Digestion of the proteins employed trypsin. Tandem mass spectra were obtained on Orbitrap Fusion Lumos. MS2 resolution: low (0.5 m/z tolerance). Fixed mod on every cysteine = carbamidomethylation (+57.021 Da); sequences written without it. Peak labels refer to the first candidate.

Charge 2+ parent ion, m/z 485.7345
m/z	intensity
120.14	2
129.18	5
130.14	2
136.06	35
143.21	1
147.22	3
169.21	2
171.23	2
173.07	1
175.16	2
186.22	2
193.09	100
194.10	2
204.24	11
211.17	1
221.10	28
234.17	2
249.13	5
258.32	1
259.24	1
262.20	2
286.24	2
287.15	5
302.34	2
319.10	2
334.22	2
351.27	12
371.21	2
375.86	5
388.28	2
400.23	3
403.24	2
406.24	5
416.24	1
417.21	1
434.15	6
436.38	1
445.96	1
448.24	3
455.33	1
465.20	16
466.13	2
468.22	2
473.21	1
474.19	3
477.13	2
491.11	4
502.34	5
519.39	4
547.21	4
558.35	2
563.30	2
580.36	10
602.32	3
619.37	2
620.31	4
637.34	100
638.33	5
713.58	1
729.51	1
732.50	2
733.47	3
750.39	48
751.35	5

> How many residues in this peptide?
9 amino acid residues.

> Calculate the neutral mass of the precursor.
969.454 Da, which is the difference m/z − 1.00728 multiplied by 2.

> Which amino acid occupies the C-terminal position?
Residue: lysine (K).

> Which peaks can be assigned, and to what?
y1 +K (147.22), y2 +G (204.24), y3 +F (351.27), y4 +N (465.20), y5 +D (580.36), y6 +G (637.34), y7 +I (750.39), y7²⁺ (375.86), b2 +GY (221.10), y1-H2O (129.18), y6-H2O (619.37), y7-NH3 (733.47), b6-H2O (602.32), a2 (193.09), imm Y (136.06), y4 M+1 (466.13), y6 M+1 (638.33), y7 M+1 (751.35)

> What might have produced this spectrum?
GYIGDNFGK (confidence 99%)

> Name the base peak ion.
m/z 637.34 represents y6, namely the last 6 residues (GDNFGK), charge 1+.